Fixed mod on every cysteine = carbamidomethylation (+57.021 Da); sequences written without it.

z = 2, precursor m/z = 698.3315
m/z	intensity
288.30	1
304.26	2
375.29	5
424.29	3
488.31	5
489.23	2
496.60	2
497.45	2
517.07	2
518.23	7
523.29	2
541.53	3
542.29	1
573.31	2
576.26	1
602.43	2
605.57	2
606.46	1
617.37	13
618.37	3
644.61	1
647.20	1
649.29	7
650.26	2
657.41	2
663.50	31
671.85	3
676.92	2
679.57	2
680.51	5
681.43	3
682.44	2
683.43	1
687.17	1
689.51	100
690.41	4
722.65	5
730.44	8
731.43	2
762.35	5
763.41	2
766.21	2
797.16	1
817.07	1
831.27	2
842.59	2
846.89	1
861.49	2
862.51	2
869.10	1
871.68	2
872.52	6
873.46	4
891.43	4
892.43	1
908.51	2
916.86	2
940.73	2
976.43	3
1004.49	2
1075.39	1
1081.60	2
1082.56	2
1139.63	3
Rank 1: QQYDMIELAER
Estimated probability: 0.99
Alternative assignments: nothing close
Formula: C59H94N16O21S; Intensity explained: 57%; Bond coverage: 7 of 10; Observed mass: 1394.648 Da; Residues the ladder does not order: A9-R11
Annotation: 375.29 = y3, 488.31 = y4, 518.23 = b4-NH3, 617.37 = y5, 618.37 = y5 isotope, 649.29 = b5-NH3, 650.26 = b5-NH3 isotope, 689.51 = precursor-H2O(2+), 730.44 = y6, 731.43 = y6 isotope, 762.35 = b6-NH3, 763.41 = b6-NH3 isotope, 861.49 = y7, 891.43 = b7-NH3, 892.43 = b7-NH3 isotope, 976.43 = y8, 1139.63 = y9

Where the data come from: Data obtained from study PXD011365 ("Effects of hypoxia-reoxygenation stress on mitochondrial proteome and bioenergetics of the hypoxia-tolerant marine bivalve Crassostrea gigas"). Source organism: Magallana gigas. Conditions of this sample: material: gill mitochondria; extract: phosphoprotein-enriched mitochondrial proteins. The proteins underwent trypsin digestion. Fragment m/z values are accurate only to about 0.5.